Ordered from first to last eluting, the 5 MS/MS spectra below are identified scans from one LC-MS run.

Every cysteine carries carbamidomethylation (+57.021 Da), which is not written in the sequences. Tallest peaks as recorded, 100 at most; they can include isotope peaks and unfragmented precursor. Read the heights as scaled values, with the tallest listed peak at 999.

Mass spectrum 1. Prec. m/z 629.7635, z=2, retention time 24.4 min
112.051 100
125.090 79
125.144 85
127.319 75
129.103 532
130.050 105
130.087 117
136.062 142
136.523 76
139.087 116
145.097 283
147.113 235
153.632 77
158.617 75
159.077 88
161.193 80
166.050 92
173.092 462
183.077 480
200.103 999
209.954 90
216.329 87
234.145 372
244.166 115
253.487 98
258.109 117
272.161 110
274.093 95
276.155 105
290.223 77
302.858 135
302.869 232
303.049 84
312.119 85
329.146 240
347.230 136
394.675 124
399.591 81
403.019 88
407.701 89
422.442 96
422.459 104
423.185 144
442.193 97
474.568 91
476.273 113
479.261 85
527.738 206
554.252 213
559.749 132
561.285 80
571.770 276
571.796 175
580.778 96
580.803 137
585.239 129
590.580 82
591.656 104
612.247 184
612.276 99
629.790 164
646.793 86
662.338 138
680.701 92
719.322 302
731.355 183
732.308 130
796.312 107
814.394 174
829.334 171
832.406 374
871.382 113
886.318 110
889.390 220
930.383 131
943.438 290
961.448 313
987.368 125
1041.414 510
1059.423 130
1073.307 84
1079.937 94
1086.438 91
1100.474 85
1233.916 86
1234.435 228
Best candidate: AQETS[+79.9663]GEEISK
Match confidence: firm, 99%
Modified residues: phosphorylation on S5; Chemical formula: C47H80N13O25P; Bond coverage: 8 of 10; Source protein: Insulin-like growth factor-binding protein 1 (IGFBP1, P08833); Organism: Homo sapiens
Peak annotations: 129.103 -> y1-H2O, 130.087 -> y1-NH3, 147.113 -> y1, 183.077 -> b2-NH3, 200.103 -> b2, 234.145 -> y2, 312.119 -> b3-NH3, 329.146 -> b3, 347.230 -> y3, 476.273 -> y4, 580.778 -> precursor-H3PO4 2+, 585.239 -> y10-H2O 2+, 662.338 -> y6, 731.355 -> y7-H3PO4, 829.334 -> y7, 832.406 -> y8-H3PO4, 930.383 -> y8, 961.448 -> y9-H3PO4, 1041.414 -> y9-H2O, 1059.423 -> y9

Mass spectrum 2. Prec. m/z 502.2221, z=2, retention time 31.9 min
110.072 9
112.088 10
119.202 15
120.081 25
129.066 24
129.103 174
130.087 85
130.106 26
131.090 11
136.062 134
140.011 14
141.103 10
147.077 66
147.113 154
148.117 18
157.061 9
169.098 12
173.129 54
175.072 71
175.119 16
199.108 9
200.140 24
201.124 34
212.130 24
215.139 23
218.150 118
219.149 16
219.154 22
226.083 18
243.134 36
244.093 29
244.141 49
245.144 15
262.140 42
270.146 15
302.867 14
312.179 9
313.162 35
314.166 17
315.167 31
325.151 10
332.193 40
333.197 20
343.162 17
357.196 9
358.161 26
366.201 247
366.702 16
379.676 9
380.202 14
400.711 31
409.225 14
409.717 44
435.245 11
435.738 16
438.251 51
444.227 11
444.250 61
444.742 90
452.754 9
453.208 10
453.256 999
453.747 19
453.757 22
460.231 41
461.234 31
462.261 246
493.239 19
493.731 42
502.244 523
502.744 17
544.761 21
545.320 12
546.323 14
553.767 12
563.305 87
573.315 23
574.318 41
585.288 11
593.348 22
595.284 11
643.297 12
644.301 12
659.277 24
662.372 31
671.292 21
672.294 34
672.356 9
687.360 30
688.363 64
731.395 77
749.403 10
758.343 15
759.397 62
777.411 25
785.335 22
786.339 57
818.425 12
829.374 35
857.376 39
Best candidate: SSS[+79.9663]VTSIDK
Match confidence: firm, 99%
Modified residues: phosphorylation on S3; Chemical formula: C37H67N10O20P; Bond coverage: 6 of 8; Source protein: Syntaxin-binding protein 5 (STXBP5, Q5T5C0); Organism: Homo sapiens
Peak annotations: 129.103 -> y1-H2O, 130.087 -> y1-NH3, 130.106 -> y1-H2O isotope, 131.090 -> y1-NH3 isotope, 147.077 -> a2, 147.113 -> y1, 148.117 -> y1 isotope, 157.061 -> b2-H2O, 175.072 -> b2, 244.093 -> b3-H3PO4, 262.140 -> y2, 343.162 -> b4-H3PO4, 366.201 -> y7-H3PO4 2+, 366.702 -> y7-H3PO4 2+ isotope, 409.717 -> y8-H3PO4 2+, 444.250 -> y4-H2O, 462.261 -> y4, 563.305 -> y5, 662.372 -> y6, 731.395 -> y7-H3PO4, 818.425 -> y8-H3PO4, 829.374 -> y7

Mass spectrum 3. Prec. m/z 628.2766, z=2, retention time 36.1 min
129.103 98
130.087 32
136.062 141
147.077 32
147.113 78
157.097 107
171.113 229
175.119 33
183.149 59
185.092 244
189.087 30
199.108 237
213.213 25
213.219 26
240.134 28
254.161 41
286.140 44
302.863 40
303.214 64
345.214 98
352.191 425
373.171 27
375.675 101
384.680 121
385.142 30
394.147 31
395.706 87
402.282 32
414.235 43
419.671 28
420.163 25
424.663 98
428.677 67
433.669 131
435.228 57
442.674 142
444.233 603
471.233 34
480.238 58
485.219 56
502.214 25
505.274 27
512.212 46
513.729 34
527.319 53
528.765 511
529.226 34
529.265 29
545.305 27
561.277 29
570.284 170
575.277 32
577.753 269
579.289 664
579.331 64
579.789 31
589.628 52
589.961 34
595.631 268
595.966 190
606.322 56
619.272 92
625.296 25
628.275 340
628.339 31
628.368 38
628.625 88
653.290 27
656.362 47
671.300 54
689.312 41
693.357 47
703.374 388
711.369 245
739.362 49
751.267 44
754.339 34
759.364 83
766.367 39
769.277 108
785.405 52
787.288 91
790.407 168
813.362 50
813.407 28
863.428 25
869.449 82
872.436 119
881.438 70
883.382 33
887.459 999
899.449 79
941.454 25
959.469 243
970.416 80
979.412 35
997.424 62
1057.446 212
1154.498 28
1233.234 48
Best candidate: TPSSEEIS[+79.9663]PTK
Match confidence: firm, 99%
Modified residues: phosphorylation on S8; Chemical formula: C49H83N12O24P; Bond coverage: 9 of 10; Source protein: RalA-binding protein 1 (RALBP1, Q15311); Organism: Homo sapiens
Peak annotations: 129.103 -> y1-H2O, 130.087 -> y1-NH3, 147.113 -> y1, 171.113 -> a2, 199.108 -> b2, 286.140 -> b3, 345.214 -> y3, 373.171 -> b4, 414.235 -> y4-H3PO4, 480.238 -> y9-H3PO4 2+, 502.214 -> b5, 512.212 -> y4, 527.319 -> y5-H3PO4, 528.765 -> y10-H3PO4 2+, 529.226 -> y9 2+, 529.265 -> y10-H3PO4 2+ isotope, 577.753 -> y10 2+, 579.289 -> precursor-H3PO4 2+, 579.789 -> precursor-H3PO4 2+ isotope, 619.272 -> precursor-H2O 2+, 625.296 -> y5, 628.275 -> precursor 2+, 656.362 -> y6-H3PO4, 754.339 -> y6, 785.405 -> y7-H3PO4, 813.362 -> b8-H3PO4, 872.436 -> y8-H3PO4, 883.382 -> y7, 959.469 -> y9-H3PO4, 970.416 -> y8, 1057.446 -> y9, 1154.498 -> y10

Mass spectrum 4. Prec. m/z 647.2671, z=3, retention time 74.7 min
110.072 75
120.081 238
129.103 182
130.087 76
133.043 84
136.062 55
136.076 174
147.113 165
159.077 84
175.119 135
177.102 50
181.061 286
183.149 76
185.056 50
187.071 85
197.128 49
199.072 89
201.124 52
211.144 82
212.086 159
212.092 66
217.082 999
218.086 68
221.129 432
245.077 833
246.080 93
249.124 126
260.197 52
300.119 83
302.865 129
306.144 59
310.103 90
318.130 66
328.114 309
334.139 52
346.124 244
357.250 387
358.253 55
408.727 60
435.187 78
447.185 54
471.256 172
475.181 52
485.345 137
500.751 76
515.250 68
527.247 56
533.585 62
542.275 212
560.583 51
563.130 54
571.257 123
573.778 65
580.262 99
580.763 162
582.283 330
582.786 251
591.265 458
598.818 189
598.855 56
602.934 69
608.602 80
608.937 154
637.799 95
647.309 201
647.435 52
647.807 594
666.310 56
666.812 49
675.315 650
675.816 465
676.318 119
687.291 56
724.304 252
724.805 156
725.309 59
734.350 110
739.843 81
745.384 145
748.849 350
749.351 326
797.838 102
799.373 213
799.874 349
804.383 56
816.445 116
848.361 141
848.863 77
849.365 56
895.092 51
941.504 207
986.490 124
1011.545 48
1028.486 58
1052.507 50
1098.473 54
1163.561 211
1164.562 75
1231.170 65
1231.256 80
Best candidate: DETFGEYS[+79.9663]DSDEKPLK
Match confidence: firm, 99%
Modified residues: phosphorylation on S8; Chemical formula: C80H119N18O36P; Bond coverage: 9 of 15; Source protein: Neural cell adhesion molecule L1-like protein (CHL1, O00533); Organism: Homo sapiens
Peak annotations: 120.081 -> imm. F, 129.103 -> y1-H2O, 130.087 -> y1-NH3, 136.076 -> imm. Y, 147.113 -> y1, 159.077 -> int GE-CO, 183.149 -> int PL-CO, 187.071 -> int GE, 211.144 -> int PL, 217.082 -> a2, 218.086 -> a2 isotope, 221.129 -> int TF-CO, 245.077 -> b2, 246.080 -> b2 isotope, 249.124 -> int TF, 260.197 -> y2, 306.144 -> int TFG, 318.130 -> a3, 328.114 -> b3-H2O, 334.139 -> int FGE, 346.124 -> b3, 357.250 -> y3, 358.253 -> y3 isotope, 408.727 -> y7 2+, 435.187 -> int ETFG, 475.181 -> b4-H2O, 485.345 -> y4, 500.751 -> y9-H3PO4 2+, 582.283 -> y10-H3PO4 2+, 582.786 -> y10-H3PO4 2+ isotope, 675.315 -> y12-H3PO4 2+, 675.816 -> y12-H3PO4 2+ isotope, 676.318 -> y12-H3PO4 2+ 2nd isotope, 724.304 -> y12 2+, 724.805 -> y12 2+ isotope, 725.309 -> y12 2+ 2nd isotope, 748.849 -> y13-H3PO4 2+, 749.351 -> y13-H3PO4 2+ isotope, 797.838 -> y13 2+, 799.373 -> y14-H3PO4 2+, 799.874 -> y14-H3PO4 2+ isotope, 816.445 -> y7, 848.361 -> y14 2+, 848.863 -> y14 2+ isotope, 849.365 -> y14 2+ 2nd isotope, 1098.473 -> y9, 1163.561 -> y10-H3PO4, 1164.562 -> y10-H3PO4 isotope

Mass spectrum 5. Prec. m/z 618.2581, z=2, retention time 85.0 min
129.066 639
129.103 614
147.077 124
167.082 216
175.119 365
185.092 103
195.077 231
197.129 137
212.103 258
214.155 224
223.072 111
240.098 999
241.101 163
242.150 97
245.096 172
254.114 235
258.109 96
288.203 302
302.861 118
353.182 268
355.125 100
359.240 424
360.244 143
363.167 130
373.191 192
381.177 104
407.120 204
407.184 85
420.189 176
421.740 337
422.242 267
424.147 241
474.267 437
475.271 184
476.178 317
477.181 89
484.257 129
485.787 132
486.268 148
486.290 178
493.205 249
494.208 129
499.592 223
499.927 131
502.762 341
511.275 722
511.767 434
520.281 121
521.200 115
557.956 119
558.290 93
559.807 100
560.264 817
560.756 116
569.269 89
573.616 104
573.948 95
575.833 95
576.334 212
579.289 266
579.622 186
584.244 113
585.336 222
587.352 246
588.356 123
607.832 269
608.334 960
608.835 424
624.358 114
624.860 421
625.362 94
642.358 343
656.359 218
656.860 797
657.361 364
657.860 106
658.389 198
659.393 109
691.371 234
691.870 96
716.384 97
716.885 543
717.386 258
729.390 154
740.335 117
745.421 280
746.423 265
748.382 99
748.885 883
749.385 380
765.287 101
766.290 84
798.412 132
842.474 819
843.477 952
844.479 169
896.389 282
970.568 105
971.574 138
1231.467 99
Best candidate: QLS[+79.9663]SGVS[+79.9663]EIR
Match confidence: good, 85%
Next best: other, speculative, 15%
Modified residues: phosphorylation on S3 and phosphorylation on S7; Chemical formula: C44H80N14O23P2; Bond coverage: 5 of 9; Source protein: Heat shock protein beta-1 (HSPB1, P04792); Organism: Homo sapiens
Peak annotations: 175.119 -> y1, 214.155 -> a2, 242.150 -> b2, 288.203 -> y2, 486.268 -> y4-H3PO4, 569.269 -> precursor-H3PO4 2+, 584.244 -> y4, 585.336 -> y5-H3PO4, 642.358 -> y6-H3PO4, 729.390 -> y7-H3PO4, 740.335 -> y6, 896.389 -> y8-H3PO4

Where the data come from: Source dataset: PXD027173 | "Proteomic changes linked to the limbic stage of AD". The analysed material came from Homo sapiens. Sample conditions: material: brain tissue, entorhinal cortex; clinical group: Alzheimer's disease (Braak stage III-IV); extract: Fe(III)-IMAC phosphopeptide enrichment. The protease here was trypsin. Spectra were acquired by HCD fragmentation; the instrument was Q Exactive HF.